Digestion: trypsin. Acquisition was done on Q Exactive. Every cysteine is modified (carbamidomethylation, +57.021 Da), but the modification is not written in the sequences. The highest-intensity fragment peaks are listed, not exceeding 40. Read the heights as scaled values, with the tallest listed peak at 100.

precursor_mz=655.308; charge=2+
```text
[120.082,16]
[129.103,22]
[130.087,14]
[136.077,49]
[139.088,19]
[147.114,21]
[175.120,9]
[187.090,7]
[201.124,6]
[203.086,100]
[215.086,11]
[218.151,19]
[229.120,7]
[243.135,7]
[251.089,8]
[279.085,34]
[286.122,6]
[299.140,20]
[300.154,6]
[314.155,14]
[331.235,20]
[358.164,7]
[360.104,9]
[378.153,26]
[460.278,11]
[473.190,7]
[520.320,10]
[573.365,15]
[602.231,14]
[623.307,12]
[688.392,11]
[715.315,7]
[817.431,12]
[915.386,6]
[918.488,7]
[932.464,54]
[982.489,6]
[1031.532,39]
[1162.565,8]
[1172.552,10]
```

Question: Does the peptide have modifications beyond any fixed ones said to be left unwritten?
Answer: Yes, list oxidation on M1.

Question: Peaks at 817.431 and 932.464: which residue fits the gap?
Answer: The gap equals 115.033 and corresponds to aspartate (D), which has a residue mass of 115.027.

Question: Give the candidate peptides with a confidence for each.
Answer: M(+15.99)MVDEDLELAK
How sure: high, 85%
Other possibilities: MM(+15.99)VDEDLELAK - very low, 10%
The site of the modification is ambiguous.

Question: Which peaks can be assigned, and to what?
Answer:
y1-H2O	129.103
y1-NH3	130.087
y1	147.114
y2-NH3	201.124
b2-CH4SO	215.086
y2	218.151
internal DL	229.120
internal LE	243.135
a2	251.089
b2	279.085
b3-CH4SO	314.155
y3	331.235
internal EDL	358.164
internal DED	360.104
b3	378.153
y4	460.278
internal DEDL	473.190
y5	573.365
precursor-CH4SO^2+	623.307
y6	688.392
y7	817.431
b8-CH4SO	915.386
y8	932.464
y9	1031.532
y10	1162.565